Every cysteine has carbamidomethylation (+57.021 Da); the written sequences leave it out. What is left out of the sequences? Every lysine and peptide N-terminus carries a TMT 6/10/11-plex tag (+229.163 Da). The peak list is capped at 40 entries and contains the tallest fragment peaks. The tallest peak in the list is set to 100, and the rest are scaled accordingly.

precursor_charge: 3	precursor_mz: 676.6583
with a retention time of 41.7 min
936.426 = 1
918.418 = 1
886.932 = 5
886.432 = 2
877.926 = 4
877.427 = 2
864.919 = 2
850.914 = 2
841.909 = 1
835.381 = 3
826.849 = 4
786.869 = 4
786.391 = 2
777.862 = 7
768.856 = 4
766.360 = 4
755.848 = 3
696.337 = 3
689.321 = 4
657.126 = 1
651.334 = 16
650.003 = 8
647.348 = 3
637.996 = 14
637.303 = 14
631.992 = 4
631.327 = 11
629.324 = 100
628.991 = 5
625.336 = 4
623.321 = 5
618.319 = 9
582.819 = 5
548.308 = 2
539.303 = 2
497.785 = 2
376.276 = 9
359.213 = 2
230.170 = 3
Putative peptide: EYDKTS[Phospho]DCDK (70%); else EYDKT[Phospho]SDCDK (30%)
Taxon: Plasmodium falciparum
Measured neutral mass: 2026.953 Da
Fragment matches under the best match: y1 376.276, y3 651.334, y4 766.360, y7++ 696.337, y9++ 835.381, b1 359.213, b3 637.303, b4++ 497.785, b5++ 548.308, b7++ 689.321, b9++ 826.849, y6-H3PO4 936.426, y7-H3PO4++ 647.348, y9-H3PO4++ 786.391, b5-H2O++ 539.303, b6-H3PO4++ 582.819, b9-H3PO4++ 777.862, cleaved tag 230.170

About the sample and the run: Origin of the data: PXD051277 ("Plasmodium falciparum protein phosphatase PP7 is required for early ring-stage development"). The sample material stems from Plasmodium falciparum 3D7. Experimental condition: strain: 3D7 DiCre PP7-HA:loxP; material: schizonts (saponin-lysed parasite pellet); medium: RPMI 1640 with Albumax II in human erythrocytes; extract: SMOAC phosphopeptide enrichment, basic reversed-phase fractionation; tmt channels: vehicle (DMSO) vs rapamycin-induced PP7 disruption, 5 each; fraction: fraction 4. The protein sample was treated with trypsin for digestion. Measured on Orbitrap Eclipse (CID).